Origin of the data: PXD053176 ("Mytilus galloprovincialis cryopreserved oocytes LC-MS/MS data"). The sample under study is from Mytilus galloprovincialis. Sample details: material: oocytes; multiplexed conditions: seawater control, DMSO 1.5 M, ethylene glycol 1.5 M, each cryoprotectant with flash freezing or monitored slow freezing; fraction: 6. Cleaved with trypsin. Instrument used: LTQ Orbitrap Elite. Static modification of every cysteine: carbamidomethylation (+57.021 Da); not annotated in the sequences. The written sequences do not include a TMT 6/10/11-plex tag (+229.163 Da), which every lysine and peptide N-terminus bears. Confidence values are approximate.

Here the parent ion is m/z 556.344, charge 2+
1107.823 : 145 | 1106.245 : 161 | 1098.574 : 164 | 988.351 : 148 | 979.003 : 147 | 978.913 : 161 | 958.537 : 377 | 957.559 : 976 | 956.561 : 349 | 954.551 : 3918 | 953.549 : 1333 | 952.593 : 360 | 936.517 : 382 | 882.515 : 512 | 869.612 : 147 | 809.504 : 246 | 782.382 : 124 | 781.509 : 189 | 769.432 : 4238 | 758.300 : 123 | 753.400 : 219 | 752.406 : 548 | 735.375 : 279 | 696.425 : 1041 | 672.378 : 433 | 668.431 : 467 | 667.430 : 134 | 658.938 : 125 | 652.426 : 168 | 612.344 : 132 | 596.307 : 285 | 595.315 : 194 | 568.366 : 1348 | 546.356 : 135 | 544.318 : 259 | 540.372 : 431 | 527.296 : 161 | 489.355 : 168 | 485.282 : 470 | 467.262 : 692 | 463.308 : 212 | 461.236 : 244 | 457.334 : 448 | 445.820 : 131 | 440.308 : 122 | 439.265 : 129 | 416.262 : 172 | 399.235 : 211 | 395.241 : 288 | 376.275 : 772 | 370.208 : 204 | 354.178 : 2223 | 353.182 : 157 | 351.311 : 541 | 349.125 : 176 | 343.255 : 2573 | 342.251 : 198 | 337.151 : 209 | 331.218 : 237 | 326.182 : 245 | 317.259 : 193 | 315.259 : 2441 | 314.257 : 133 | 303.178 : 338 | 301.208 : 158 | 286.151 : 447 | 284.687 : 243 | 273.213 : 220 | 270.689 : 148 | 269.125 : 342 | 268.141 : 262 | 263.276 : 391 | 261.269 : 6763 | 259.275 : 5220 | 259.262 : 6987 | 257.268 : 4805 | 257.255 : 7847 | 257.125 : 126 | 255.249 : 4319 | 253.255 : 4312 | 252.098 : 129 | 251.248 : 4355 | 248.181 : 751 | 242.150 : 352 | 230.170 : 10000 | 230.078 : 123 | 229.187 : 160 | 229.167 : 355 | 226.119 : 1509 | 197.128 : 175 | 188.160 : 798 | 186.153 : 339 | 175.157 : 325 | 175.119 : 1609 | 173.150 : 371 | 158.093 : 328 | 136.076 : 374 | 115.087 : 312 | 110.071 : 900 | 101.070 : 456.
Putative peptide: LPQQLQR
Confidence: confident
Other possibilities: none
Modified residues: only the fixed ones
Molecular formula: C46[13C]4H87N14[15N]O13
Share of listed intensity explained: 28%
Bond coverage: 6 of 6
Protein match: Erythrocyte band 7 integral membrane protein (MGAL_10B090753, A0A8B6FBQ5)
Position in protein: 220-226
Protein's organism: Mytilus galloprovincialis
Interpreted peaks:
Imm-Q	101.070
y1-17	158.093
y1	175.119
tag ion	230.170
y2-17	286.151
y2	303.178
a1	315.259
b1	343.255
y3-17	399.235
y3	416.262
b2	440.308
y4-17	527.296
a3	540.372
y4	544.318
b3	568.366
a4	668.431
y5	672.378
b4	696.425
y6-17	752.406
y6	769.432
a5	781.509
b5	809.504